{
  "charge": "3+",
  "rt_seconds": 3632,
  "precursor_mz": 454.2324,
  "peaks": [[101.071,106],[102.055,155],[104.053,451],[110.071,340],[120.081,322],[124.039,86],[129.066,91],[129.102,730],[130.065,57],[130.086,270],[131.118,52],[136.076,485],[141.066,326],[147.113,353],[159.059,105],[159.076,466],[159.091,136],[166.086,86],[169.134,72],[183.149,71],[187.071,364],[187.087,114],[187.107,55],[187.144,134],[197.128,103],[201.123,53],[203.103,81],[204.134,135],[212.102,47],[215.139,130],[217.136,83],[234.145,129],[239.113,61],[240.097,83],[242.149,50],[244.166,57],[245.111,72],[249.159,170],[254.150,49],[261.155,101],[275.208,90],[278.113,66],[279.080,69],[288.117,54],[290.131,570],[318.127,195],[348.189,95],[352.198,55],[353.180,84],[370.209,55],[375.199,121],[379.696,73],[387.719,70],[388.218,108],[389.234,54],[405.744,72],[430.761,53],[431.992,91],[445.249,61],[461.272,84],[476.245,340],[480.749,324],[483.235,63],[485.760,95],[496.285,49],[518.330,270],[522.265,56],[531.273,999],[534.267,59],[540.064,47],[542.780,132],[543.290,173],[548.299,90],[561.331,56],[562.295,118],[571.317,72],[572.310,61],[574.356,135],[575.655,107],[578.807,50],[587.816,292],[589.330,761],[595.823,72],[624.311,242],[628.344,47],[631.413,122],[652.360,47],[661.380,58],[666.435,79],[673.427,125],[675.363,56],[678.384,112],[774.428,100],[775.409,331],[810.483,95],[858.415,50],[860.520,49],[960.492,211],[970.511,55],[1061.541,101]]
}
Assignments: y1+ at 147.113 | y2+ at 204.134 | y4+ at 388.218 | y6+ at 675.363 | y7+ at 774.428 | y7++ at 387.719 | y9+ at 960.492 | y9++ at 480.749 | y10+ at 1061.541 | y10++ at 531.273 | y11++ at 587.816 | b2+ at 187.071 | y1-H2O+ at 129.102 | y1-NH3+ at 130.086 | y2-NH3+ at 187.107 | y4-H2O+ at 370.209 | y10-H2O++ at 522.265 | y11-H2O++ at 578.807 | a2+ at 159.076 | internal TGE at 288.117 | Imm-E at 102.055 | Imm-M at 104.053
ID: GEITGEVRMPSGK (prob. 0.65); GELTGEVRMPSGK (prob. 0.30)
Leucine and isoleucine cannot be told apart here.
Neutral mass: 1359.675 Da
Likely co-fragmented peptide: IYNC[Carbamidomethyl]HVLLNSK (3+), giving y2+ at 234.145 | y3+ at 348.189 | y4+ at 461.272 | y5+ at 574.356 | y6+ at 673.427 | y7+ at 810.483 | y8+ at 970.511

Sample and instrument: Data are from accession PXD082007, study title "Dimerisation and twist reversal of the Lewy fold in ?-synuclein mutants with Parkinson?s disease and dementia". Species of origin: Homo sapiens. Conditions of this sample: material: brain; extract: sarkosyl-insoluble fraction; method: label-free LC-MS/MS, Q Exactive Plus. Proteins were subjected to digestion with trypsin. MS2 fragmentation method: HCD.